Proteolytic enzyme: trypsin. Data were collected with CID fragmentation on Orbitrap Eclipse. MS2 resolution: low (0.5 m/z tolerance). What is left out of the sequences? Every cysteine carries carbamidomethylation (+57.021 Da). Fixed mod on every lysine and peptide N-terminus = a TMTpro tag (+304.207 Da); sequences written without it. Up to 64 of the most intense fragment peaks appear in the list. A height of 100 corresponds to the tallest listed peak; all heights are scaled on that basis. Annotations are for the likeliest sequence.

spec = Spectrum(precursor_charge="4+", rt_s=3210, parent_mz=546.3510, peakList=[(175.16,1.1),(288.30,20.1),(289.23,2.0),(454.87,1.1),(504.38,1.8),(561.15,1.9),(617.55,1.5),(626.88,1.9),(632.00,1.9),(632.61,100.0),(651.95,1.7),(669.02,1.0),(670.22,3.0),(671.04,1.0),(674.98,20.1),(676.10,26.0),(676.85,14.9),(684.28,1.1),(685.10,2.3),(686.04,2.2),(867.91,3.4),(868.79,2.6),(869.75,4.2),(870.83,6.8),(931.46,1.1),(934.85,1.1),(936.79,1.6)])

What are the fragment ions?
288.30 → y2
632.61 → b9+++
670.22 → b10+++

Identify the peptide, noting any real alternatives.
{"GKNVLINKDIR": 0.99}

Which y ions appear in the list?
y2.

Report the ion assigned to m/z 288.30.
The peak at m/z 288.30 is the ion y2, which here means the last 2 residues (IR), charge 1+.